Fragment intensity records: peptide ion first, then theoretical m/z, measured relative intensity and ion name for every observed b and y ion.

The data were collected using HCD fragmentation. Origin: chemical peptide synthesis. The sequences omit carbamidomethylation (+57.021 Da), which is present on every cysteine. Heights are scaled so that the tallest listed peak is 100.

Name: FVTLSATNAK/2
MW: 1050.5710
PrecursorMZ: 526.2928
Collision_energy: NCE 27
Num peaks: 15
147.113 2 y1
218.150 1 y2
247.144 34 b2
332.193 3 y3
348.192 12 b3
352.701 1 y7++
403.224 2 y8++
433.241 4 y4
452.759 1 y9++
504.278 10 y5
548.308 1 b5
591.310 43 y6
704.394 21 y7
805.441 100 y8
904.510 4 y9

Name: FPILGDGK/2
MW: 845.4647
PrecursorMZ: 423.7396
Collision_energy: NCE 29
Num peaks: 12
147.113 14 y1
204.134 27 y2
245.128 19 b2
301.679 2 y6++
350.205 100 y7++
358.213 6 b3
376.183 18 y4
471.297 2 b4
489.267 39 y5
602.351 43 y6
643.345 8 b6
699.404 27 y7

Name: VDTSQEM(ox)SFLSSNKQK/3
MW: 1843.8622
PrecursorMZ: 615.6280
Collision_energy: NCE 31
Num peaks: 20
147.113 77 y1
215.103 88 b2
275.171 15 y2
316.150 13 b3
403.266 11 y3
517.309 11 y4
519.783 9 y9++
593.300 23 y10++
604.341 28 y5
657.822 30 y11++
691.373 100 y6
721.851 33 y12++
765.367 62 y13++
804.457 51 y7
815.891 80 y14++
873.404 82 y15++
951.526 21 y8
1038.558 32 y9
1185.593 24 y10
1314.636 9 y11

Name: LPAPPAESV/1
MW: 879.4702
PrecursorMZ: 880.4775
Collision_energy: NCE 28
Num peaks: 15
118.086 1 y1
205.118 1 y2
211.144 2 b2
282.181 1 b3
334.161 1 y3
379.234 6 b4
405.198 1 y4
476.287 1 b5
502.251 4 y5
547.324 4 b6
599.304 100 y6
670.341 7 y7
676.366 11 b7
763.398 3 b8
767.393 6 y8

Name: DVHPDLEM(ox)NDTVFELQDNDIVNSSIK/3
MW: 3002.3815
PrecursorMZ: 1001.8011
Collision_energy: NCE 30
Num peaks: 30
147.113 18 y1
260.197 8 y2
347.229 21 y3
352.162 35 b3
434.261 33 y4
548.304 79 y5
564.241 8 b5
591.740 16 b10++
616.810 5 y11++
642.264 74 b11++
647.372 64 y6
677.325 22 b6
691.798 8 b12++
760.456 36 y7
765.332 7 b13++
806.368 33 b7
875.483 23 y8
953.403 28 b8
989.526 45 y9
1067.446 7 b9
1104.553 100 y10
1182.473 23 b10
1232.612 53 y11
1283.521 38 b11
1345.696 38 y12
1382.589 43 b12
1474.738 18 y13
1529.658 9 b13
1621.807 15 y14
1658.700 8 b14

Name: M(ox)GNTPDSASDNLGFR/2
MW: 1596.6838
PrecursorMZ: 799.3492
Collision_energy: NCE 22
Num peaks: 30
175.119 4 y1
205.064 11 b2
319.107 12 b3
322.187 2 y2
379.209 13 y3
420.155 55 b4
492.293 3 y4
517.208 1 b5
589.775 12 y11++
606.336 8 y5
632.234 6 b6
640.299 5 y12++
697.321 4 y13++
719.266 2 b7
721.363 5 y6
725.831 2 y14++
808.395 18 y7
877.336 1 b9
879.432 8 y8
966.464 12 y9
992.363 3 b10
1081.491 5 y10
1106.406 1 b11
1178.544 100 y11
1219.490 4 b12
1276.511 1 b13
1279.591 15 y12
1393.634 2 y13
1423.579 2 b14
1450.656 1 y14

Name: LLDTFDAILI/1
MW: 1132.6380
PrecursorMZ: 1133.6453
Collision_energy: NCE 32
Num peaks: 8
227.175 53 b2
245.186 12 y2
342.202 52 b3
443.250 53 b4
590.318 17 b5
705.345 36 b6
776.383 100 b7
1020.561 17 y9

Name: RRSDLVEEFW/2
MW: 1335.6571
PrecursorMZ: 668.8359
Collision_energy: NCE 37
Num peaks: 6
205.097 84 y1
352.166 33 y2
428.735 60 b7++
493.257 100 b8++
515.268 28 b4
566.791 17 b9++